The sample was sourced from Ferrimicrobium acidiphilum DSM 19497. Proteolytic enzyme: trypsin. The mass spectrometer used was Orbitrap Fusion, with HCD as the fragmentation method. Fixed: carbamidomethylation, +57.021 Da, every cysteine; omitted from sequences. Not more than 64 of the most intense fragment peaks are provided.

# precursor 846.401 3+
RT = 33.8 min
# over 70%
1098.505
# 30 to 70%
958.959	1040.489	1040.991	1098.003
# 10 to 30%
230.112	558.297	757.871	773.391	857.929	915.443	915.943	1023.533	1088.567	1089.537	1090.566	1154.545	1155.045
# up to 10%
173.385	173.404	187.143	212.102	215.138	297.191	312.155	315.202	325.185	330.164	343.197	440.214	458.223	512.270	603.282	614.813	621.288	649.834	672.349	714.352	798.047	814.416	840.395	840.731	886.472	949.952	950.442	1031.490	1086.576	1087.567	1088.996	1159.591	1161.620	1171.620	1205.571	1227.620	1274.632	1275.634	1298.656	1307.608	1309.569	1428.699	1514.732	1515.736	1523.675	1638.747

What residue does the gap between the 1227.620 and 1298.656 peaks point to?
With a residue mass of 71.037, alanine (A) matches the gap of 71.036.

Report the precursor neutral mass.
In daltons, 2536.181, from (m/z − 1.00728) × 3.

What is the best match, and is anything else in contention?
GATLDYSDSLSEAGFHITNPNATR - 99%

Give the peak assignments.
187.143 internal TL-CO, 212.102 b3-H2O, 215.138 internal TL, 230.112 b3, 312.155 internal TLD-H2O, 315.202 a4, 325.185 b4-H2O, 330.164 internal TLD, 343.197 b4, 440.214 b5-H2O, 458.223 b5, 512.270 y9++, 558.297 y5, 603.282 b6-H2O, 621.288 b6, 649.834 y12++, 672.349 y6, 714.352 y13++, 757.871 y14++, 773.391 y7, 814.416 y15++, 840.395 parent-H2O+++, 840.731 parent-NH3+++, 857.929 y16++, 886.472 y8, 915.443 y17++, 915.943 y17++ iso1, 949.952 y18-H2O++, 950.442 y18-NH3++, 958.959 y18++, 1023.533 y9, 1031.490 y19-H2O++, 1040.489 y19++, 1040.991 y19++ iso1, 1088.996 y20-H2O++, 1098.003 y20++, 1098.505 y20++ iso1, 1154.545 y21++, 1155.045 y21++ iso1, 1227.620 y11, 1298.656 y12, 1514.732 y14, 1515.736 y14 iso1